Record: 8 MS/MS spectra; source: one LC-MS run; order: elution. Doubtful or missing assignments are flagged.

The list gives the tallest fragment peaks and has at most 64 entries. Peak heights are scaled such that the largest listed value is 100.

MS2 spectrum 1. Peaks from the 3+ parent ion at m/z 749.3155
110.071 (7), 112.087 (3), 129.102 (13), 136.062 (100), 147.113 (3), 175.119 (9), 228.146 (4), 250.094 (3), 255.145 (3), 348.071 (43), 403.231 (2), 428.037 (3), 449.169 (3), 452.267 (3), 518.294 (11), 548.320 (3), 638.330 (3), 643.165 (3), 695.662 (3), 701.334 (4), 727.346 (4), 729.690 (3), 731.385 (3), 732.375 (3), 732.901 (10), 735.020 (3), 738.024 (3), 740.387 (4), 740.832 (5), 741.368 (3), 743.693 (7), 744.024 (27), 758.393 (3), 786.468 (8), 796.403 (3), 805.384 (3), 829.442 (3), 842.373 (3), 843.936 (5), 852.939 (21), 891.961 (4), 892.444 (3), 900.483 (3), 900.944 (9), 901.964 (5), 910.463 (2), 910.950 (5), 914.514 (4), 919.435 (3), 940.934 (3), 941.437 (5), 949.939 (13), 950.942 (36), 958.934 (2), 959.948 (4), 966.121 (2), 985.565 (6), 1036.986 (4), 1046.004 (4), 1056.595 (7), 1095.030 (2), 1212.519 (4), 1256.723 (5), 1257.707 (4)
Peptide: not identified

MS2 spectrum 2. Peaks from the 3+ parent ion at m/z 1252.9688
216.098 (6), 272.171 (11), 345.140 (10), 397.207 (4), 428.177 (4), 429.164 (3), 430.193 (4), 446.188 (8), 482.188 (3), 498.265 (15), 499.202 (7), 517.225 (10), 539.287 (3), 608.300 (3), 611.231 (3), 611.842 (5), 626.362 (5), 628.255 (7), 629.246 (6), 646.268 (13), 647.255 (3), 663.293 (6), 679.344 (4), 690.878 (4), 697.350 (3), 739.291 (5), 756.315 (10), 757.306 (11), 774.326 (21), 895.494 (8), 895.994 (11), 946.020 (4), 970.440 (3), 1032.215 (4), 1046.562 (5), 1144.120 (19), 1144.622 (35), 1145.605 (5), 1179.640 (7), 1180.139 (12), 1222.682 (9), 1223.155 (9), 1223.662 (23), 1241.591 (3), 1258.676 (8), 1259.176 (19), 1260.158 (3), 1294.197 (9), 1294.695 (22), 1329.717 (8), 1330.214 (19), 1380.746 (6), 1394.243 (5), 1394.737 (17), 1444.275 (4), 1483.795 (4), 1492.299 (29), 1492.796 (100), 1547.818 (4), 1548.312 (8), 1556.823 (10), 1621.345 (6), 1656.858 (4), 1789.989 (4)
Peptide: no reliable match

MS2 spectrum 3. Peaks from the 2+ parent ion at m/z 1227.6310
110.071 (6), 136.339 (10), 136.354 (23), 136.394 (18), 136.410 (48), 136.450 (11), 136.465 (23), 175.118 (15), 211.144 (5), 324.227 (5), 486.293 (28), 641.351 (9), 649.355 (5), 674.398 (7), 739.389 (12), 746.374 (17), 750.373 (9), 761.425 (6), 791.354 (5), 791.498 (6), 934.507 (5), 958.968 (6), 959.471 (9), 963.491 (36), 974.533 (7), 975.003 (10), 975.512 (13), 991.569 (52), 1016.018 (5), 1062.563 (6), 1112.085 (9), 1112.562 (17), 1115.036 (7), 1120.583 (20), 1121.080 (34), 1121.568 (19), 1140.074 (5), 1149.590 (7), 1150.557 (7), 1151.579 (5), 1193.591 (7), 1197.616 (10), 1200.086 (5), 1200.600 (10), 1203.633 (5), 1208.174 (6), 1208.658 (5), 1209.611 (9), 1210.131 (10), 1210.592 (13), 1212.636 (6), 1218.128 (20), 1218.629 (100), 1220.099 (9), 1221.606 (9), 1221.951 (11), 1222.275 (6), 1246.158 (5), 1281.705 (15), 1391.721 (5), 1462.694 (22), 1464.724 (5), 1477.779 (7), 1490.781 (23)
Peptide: no peptide assigned

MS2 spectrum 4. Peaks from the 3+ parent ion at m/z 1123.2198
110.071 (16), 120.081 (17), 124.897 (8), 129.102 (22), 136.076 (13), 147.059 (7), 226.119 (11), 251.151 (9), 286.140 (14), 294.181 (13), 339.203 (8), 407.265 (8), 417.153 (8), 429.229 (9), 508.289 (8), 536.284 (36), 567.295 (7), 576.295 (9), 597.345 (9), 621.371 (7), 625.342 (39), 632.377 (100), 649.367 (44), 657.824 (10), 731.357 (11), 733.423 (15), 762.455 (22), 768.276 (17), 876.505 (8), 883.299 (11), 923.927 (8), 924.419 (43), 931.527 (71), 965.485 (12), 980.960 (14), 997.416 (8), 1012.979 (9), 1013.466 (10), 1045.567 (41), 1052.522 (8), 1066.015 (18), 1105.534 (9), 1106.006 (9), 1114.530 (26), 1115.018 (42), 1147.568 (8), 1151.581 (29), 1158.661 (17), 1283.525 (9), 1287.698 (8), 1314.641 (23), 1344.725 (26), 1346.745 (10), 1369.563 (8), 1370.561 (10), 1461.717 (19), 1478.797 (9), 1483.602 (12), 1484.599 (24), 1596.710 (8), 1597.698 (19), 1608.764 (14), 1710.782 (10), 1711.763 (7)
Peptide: unassigned

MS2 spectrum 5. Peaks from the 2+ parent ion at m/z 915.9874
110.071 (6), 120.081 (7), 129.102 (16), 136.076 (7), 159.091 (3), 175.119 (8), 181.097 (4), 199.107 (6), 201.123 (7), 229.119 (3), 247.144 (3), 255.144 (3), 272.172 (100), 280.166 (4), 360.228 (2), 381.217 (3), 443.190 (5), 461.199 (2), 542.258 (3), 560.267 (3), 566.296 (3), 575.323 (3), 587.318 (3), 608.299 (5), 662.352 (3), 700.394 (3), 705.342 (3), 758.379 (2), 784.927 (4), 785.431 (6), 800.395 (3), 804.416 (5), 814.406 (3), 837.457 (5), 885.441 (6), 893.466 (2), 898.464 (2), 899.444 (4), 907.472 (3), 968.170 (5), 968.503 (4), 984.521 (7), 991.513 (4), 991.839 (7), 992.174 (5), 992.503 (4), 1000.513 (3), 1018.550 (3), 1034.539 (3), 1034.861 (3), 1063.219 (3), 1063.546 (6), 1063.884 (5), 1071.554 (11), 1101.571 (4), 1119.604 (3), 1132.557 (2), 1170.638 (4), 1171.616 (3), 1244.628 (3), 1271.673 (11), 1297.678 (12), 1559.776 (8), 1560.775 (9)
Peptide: not identified
Part of the spectrum fits: FDPTVTVSFHLTVDPR, charge 2, m/z 915.97; its peaks: y1 at 175.119, y2 at 272.172, b4 at 461.199, y5 at 587.318, y6 at 700.394, y7 at 837.457, y8 at 984.521, y9 at 1071.554, b11 at 1244.628, y11 at 1271.673, b14 at 1559.776

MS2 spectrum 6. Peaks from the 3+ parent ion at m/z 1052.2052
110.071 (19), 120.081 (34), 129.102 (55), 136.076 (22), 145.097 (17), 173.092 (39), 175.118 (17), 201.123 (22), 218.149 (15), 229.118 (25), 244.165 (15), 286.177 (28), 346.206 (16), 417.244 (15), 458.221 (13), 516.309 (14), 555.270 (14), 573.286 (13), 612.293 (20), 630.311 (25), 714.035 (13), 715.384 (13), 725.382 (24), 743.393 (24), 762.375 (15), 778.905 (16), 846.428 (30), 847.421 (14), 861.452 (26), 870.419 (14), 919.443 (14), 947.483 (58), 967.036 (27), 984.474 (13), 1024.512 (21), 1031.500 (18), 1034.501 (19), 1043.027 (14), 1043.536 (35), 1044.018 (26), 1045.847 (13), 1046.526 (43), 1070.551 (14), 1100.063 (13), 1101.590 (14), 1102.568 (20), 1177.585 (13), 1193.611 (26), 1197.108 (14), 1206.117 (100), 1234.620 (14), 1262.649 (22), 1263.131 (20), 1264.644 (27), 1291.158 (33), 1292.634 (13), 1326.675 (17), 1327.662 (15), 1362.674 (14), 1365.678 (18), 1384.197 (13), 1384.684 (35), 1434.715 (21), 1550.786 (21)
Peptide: no reliable match
Part of the spectrum fits: TALTDAGLPDIGEHLVGQTAFVTGASDVAGAAK, charge 3, m/z 1051.87; its peaks: b2 at 173.092, y2 at 218.149, b3 at 286.177, y4 at 346.206, y5 at 417.244, b6 at 573.286, b7 at 630.311, b8 at 743.393, y10 at 846.428, y11 at 947.483, y13 at 1193.611, y17 at 1550.786

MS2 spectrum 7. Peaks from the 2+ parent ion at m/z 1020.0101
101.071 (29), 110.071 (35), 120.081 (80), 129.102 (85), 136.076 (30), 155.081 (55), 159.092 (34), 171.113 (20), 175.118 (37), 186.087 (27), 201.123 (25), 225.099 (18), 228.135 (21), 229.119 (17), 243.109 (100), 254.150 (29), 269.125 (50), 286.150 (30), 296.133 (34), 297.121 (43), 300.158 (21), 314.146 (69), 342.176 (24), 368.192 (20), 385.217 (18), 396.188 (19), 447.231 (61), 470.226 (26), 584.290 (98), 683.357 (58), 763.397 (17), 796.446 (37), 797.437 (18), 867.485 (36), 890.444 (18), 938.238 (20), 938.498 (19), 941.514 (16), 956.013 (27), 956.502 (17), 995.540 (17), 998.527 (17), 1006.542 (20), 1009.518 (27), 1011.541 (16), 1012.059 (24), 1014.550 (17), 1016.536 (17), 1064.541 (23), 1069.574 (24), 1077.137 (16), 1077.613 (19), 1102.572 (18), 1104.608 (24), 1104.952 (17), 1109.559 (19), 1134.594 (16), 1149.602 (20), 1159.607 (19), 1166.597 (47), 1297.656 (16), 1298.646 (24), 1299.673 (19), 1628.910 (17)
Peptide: unassigned

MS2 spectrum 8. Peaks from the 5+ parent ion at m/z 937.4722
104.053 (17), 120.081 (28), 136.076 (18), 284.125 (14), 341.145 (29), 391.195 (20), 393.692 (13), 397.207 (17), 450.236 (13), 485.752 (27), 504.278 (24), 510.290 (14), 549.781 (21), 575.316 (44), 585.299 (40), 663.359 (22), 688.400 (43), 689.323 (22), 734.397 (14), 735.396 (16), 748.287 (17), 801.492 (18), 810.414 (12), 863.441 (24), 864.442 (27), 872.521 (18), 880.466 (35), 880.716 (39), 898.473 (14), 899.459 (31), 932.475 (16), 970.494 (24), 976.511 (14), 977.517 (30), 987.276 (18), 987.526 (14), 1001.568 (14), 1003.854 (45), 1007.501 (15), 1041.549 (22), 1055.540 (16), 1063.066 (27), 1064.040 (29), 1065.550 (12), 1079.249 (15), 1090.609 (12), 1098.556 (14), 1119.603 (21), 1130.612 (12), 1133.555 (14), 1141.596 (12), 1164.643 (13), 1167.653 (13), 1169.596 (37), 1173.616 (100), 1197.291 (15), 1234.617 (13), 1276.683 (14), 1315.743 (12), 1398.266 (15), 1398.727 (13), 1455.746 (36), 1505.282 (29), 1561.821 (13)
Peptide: unassigned

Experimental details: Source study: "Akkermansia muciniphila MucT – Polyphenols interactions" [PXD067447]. Organism of origin: Akkermansia muciniphila ATCC BAA-835. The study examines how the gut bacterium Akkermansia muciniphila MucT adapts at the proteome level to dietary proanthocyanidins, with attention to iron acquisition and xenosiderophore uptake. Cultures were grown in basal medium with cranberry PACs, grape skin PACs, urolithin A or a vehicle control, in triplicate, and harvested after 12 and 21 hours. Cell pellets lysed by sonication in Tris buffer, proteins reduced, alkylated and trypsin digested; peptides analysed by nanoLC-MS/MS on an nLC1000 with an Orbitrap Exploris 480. Peptides were generated by digestion with trypsin. Instrument: Orbitrap Exploris 480 (fragmentation by HCD).